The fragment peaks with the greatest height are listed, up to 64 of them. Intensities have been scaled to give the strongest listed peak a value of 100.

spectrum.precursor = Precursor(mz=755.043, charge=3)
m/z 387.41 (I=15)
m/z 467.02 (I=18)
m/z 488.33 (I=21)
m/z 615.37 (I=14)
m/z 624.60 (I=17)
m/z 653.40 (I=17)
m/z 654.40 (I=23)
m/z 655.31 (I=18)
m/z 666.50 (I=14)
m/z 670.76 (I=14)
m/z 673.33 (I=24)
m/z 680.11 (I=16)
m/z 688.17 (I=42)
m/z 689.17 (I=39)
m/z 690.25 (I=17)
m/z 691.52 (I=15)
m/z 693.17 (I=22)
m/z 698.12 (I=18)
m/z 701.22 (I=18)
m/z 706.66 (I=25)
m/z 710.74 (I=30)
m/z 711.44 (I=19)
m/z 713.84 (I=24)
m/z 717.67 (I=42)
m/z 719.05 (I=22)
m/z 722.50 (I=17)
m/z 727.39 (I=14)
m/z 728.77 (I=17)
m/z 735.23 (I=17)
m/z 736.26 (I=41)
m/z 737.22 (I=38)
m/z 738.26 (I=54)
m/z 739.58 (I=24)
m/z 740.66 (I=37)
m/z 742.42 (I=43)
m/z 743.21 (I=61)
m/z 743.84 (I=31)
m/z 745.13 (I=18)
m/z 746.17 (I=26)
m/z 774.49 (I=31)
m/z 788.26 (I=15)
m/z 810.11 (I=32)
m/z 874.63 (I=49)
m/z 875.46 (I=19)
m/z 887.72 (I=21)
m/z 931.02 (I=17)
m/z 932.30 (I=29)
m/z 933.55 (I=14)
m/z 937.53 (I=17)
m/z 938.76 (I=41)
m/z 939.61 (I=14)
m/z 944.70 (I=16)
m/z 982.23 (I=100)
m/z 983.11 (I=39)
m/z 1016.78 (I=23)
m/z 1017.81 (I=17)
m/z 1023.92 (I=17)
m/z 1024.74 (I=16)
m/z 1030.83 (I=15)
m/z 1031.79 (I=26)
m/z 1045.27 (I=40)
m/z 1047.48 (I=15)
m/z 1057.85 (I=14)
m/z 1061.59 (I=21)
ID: NSVSKEIEESIDSATGKTPDR (confidence 0.99)
Modifications: none
Cleavages seen: 11 of 20
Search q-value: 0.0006
Species: Clostridioides difficile
Residues whose order the peaks leave open: N1-S2, S4-K5, I7-E9, S10-I11, S13-A14, G16-K17, T18-D20
Explained peaks:
m/z 387.41 (I=15) none
m/z 467.02 (I=18) none
m/z 488.33 (I=21) y4
m/z 615.37 (I=14) none
m/z 624.60 (I=17) y12++
m/z 653.40 (I=17) none
m/z 654.40 (I=23) none
m/z 655.31 (I=18) none
m/z 666.50 (I=14) b12++
m/z 670.76 (I=14) none
m/z 673.33 (I=24) y6
m/z 680.11 (I=16) none
m/z 688.17 (I=42) y19+++
m/z 689.17 (I=39) none
m/z 690.25 (I=17) none
m/z 691.52 (I=15) none
m/z 693.17 (I=22) none
m/z 698.12 (I=18) none
m/z 701.22 (I=18) none
m/z 706.66 (I=25) none
m/z 710.74 (I=30) none
m/z 711.44 (I=19) none
m/z 713.84 (I=24) none
m/z 717.67 (I=42) none
m/z 719.05 (I=22) none
m/z 722.50 (I=17) none
m/z 727.39 (I=14) none
m/z 728.77 (I=17) none
m/z 735.23 (I=17) none
m/z 736.26 (I=41) none
m/z 737.22 (I=38) none
m/z 738.26 (I=54) none
m/z 739.58 (I=24) none
m/z 740.66 (I=37) none
m/z 742.42 (I=43) none
m/z 743.21 (I=61) none
m/z 743.84 (I=31) none
m/z 745.13 (I=18) none
m/z 746.17 (I=26) none
m/z 774.49 (I=31) y7
m/z 788.26 (I=15) none
m/z 810.11 (I=32) y15++
m/z 874.63 (I=49) y16++
m/z 875.46 (I=19) none
m/z 887.72 (I=21) none
m/z 931.02 (I=17) none
m/z 932.30 (I=29) y9
m/z 933.55 (I=14) none
m/z 937.53 (I=17) none
m/z 938.76 (I=41) y17++ or b18++
m/z 939.61 (I=14) none
m/z 944.70 (I=16) none
m/z 982.23 (I=100) y18++
m/z 983.11 (I=39) none
m/z 1016.78 (I=23) none
m/z 1017.81 (I=17) none
m/z 1023.92 (I=17) none
m/z 1024.74 (I=16) none
m/z 1030.83 (I=15) none
m/z 1031.79 (I=26) y19++
m/z 1045.27 (I=40) b20++
m/z 1047.48 (I=15) y10
m/z 1057.85 (I=14) none
m/z 1061.59 (I=21) none

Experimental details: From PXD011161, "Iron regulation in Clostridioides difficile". Biological source: Clostridioides difficile 050-P50-2011. Conditions of this sample: material: cells (cytoplasmic proteome); genotype: wild type; treatment: low iron; dose: 0.2 µM iron; time: exponential growth phase; medium: Clostridium difficile minimal medium (CDMM). The proteins had been digested by trypsin. Fragmentation was carried out by CID, with LTQ Orbitrap Elite as the instrument. MS2 resolution: low (0.5 m/z tolerance).